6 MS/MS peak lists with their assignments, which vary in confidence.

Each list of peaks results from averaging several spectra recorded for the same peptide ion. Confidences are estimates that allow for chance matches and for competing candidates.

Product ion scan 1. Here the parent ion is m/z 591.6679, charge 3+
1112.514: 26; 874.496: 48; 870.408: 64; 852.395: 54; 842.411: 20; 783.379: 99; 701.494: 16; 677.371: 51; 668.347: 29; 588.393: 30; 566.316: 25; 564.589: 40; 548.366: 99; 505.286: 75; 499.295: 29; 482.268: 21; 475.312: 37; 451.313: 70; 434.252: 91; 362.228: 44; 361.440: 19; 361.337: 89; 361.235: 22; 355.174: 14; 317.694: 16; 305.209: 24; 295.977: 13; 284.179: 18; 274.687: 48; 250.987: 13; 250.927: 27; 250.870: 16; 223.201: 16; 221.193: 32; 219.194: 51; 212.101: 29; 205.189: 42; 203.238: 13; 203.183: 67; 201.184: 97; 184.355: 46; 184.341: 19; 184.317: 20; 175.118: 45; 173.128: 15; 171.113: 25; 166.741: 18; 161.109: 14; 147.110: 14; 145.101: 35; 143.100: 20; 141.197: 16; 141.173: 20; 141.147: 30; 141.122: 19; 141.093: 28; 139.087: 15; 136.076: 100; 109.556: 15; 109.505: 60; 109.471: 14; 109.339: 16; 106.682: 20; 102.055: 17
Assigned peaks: 102.055 is imm(E) | 136.076 is imm(Y) | 274.687 is y2(2+) | 305.209 is intact tag | 434.252 is b1 | 451.313 is y1 | 505.286 is b2 | 548.366 is y2 | 668.347 is b3 | 783.379 is b4 | 842.411 is a5 | 852.395 is b5-H2O | 870.408 is b5 | 1112.514 is b7
Proposed sequence: (itraq8)-EAYDSIEIPK(itraq8)
Assignment confidence: 0.99
Protein's organism: Arabidopsis thaliana

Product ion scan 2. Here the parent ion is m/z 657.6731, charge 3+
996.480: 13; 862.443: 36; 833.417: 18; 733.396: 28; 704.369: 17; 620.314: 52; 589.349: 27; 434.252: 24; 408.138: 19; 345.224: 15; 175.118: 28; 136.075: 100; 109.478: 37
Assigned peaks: 136.075 is imm(Y) | 175.118 is y1 | 345.224 is y3 | 408.138 is internal-YED | 434.252 is b1 | 589.349 is y5 | 620.314 is b3 | 704.369 is y6 | 733.396 is b4 | 833.417 is y7 | 862.443 is b5 | 996.480 is y8
Proposed sequence: (itraq8)-EEGLELYEDMILGR
Assignment confidence: 0.99
Protein's organism: Arabidopsis thaliana

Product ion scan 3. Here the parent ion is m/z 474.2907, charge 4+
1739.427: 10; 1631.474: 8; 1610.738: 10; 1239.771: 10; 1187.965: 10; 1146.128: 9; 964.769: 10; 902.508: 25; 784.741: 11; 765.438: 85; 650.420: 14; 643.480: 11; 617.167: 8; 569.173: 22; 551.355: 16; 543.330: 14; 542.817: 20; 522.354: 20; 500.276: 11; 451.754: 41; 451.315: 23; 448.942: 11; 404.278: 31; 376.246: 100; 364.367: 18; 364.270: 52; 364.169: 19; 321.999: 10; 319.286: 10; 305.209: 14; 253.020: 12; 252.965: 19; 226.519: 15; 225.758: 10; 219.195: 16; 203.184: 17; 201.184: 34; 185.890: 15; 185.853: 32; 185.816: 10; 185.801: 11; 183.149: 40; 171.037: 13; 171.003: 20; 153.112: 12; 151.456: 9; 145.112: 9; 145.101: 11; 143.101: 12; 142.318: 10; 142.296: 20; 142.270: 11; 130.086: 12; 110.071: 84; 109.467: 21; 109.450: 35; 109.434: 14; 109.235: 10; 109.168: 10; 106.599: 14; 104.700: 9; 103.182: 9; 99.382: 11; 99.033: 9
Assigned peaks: 110.071 is imm(H) | 305.209 is intact tag | 404.278 is b1 | 451.315 is y1 | 451.754 is b5(2+) | 500.276 is b6(2+) | 522.354 is y2 | 551.355 is b2 | 650.420 is b3 | 765.438 is b4 | 902.508 is b5
Proposed sequence: (itraq8)-VFVDHPIFLAK(itraq8)
Assignment confidence: 0.99
Protein's organism: Arabidopsis thaliana

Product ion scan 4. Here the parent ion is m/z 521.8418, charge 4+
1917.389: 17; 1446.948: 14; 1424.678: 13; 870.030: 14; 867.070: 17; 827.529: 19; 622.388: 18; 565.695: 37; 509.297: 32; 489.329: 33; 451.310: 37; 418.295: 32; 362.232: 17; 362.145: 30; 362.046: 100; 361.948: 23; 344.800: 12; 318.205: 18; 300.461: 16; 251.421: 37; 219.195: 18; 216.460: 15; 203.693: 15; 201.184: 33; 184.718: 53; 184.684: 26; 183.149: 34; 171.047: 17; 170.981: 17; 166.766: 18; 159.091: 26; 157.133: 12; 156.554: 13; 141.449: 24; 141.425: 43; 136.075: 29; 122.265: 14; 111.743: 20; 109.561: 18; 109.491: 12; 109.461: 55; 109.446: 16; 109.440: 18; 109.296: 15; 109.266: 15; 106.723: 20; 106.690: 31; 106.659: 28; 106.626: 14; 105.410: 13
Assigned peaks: 159.091 is imm(W) | 418.295 is b1 | 451.310 is y1 | 489.329 is b2 | 827.529 is b5
Proposed sequence: (itraq8)-IAPIQVVIVPIWK(itraq8)
Assignment confidence: 0.90
Protein's organism: Arabidopsis thaliana

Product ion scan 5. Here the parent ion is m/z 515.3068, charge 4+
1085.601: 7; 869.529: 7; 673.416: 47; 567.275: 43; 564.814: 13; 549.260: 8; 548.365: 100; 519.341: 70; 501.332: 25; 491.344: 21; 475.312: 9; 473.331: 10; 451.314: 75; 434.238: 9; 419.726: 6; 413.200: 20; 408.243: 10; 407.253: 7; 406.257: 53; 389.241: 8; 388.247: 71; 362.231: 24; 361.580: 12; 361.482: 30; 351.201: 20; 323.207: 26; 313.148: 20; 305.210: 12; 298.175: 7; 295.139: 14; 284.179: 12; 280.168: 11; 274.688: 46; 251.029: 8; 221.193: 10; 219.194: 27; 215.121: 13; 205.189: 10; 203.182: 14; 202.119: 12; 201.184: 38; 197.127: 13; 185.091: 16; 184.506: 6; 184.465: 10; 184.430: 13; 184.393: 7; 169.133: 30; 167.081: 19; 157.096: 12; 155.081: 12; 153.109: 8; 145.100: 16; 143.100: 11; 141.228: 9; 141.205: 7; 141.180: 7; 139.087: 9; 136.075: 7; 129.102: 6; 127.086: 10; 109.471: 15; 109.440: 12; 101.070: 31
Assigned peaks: 101.070 is imm(Q) | 274.688 is y2(2+) | 280.168 is internal-PVT-H2O | 295.139 is internal-PSQ-H2O | 298.175 is internal-PVT | 305.210 is intact tag | 313.148 is internal-PSQ | 351.201 is internal-PGPV | 406.257 is b1 | 407.253 is b1 13C | 413.200 is internal-PVTD | 451.314 is y1 | 491.344 is a2 | 501.332 is b2-H2O | 519.341 is b2 | 548.365 is y2 | 567.275 is internal-PGPVTD | 673.416 is b4 | 869.529 is b6 | 1085.601 is b8
Proposed sequence: (itraq8)-TLPGPVTDPSQLPK(itraq8)
Assignment confidence: 0.99

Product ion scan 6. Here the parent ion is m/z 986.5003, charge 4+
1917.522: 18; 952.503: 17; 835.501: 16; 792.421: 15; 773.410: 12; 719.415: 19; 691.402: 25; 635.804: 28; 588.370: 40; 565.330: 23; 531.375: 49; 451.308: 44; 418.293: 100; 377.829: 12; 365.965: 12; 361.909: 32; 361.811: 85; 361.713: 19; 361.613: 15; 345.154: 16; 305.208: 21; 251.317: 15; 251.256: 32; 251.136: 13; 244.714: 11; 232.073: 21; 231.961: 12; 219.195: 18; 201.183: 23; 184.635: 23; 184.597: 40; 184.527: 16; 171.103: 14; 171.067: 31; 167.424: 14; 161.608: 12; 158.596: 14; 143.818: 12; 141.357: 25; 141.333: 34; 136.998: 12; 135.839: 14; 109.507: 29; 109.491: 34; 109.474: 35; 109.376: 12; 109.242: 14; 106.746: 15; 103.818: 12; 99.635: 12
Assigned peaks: 305.208 is intact tag | 345.154 is internal-LAC(cam) | 418.293 is b1 | 451.308 is y1 | 531.375 is b2 | 588.370 is y2 | 691.402 is b3 | 719.415 is y3 | 773.410 is y4-NH3
Proposed sequence: (itraq8)-IIC(cam)TC(cam)FNGASNISQAGALAC(cam)LTPEGLEAMHK(itraq8)
Assignment confidence: 0.60

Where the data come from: Sample source (organism): Arabidopsis thaliana. Fragment ions were generated by HCD.